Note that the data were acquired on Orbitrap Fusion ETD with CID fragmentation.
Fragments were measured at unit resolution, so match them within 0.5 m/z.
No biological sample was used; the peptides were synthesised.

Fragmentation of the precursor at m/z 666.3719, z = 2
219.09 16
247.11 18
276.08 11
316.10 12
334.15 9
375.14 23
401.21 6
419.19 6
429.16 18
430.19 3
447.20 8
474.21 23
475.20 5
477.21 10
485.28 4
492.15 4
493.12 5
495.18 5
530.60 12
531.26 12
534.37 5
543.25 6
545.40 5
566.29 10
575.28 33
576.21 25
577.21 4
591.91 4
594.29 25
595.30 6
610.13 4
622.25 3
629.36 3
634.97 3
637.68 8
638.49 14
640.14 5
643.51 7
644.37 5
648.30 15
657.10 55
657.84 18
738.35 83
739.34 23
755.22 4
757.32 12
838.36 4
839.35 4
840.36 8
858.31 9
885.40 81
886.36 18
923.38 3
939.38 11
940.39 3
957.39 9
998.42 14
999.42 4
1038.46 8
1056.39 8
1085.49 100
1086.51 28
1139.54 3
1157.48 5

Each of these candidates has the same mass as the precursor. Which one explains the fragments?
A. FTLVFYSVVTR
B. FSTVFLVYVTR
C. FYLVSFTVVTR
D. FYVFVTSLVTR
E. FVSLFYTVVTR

(E)
How many b and y ions match? 8 for A, 6 for B, 10 for C, 7 for D and 18 for E.

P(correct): 0.99
Assignments:
- 219.09: a2+
- 247.11: b2+
- 276.08: y2+
- 316.10: b3-H2O+
- 334.15: b3+
- 375.14: y3+
- 419.19: a4+
- 429.16: b4-H2O+
- 447.20: b4+
- 474.21: y4+
- 475.20: y4+ isotope
- 543.25: y9++
- 566.29: a5+
- 575.28: y5+
- 594.29: b5+
- 595.30: b5+ isotope
- 657.10: parent-H2O++
- 738.35: y6+
- 757.32: b6+
- 840.36: b7-H2O+
- 858.31: b7+
- 885.40: y7+
- 886.36: y7+ isotope
- 939.38: b8-H2O+
- 940.39: b8-H2O+ isotope
- 957.39: b8+
- 998.42: y8+
- 999.42: y8+ isotope
- 1038.46: b9-H2O+
- 1056.39: b9+
- 1085.49: y9+
- 1086.51: y9+ isotope
- 1139.54: b10-H2O+
- 1157.48: b10+